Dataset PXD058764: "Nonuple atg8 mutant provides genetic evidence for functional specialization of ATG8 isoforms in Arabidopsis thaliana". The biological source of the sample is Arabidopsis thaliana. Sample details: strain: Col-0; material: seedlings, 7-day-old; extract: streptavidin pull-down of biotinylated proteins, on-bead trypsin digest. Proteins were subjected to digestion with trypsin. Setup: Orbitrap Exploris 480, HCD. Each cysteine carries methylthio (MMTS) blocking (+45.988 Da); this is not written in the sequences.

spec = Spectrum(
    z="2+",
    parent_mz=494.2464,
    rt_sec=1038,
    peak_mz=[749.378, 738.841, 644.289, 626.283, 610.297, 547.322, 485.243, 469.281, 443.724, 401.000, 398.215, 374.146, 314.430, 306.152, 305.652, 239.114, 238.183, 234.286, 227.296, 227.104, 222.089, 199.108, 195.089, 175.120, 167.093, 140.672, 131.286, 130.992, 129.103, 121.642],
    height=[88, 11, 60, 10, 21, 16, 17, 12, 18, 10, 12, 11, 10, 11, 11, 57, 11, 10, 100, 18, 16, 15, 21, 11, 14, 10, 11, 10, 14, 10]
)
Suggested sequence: THSDTTVAR [confident, 98%]
PTMs: none
Formula: C39H66N14O16
Monoisotopic mass: 986.4781 Da
Error: +0.1 ppm
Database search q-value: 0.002
Measured neutral mass: 986.478 Da
Fragment matches: 175.120: y_1 +R | 547.322: y_5 | 749.378: y_7 +SD | 443.724: y_8(2+) +H | 239.114: b_2 +TH | 485.243: p-H2O(2+)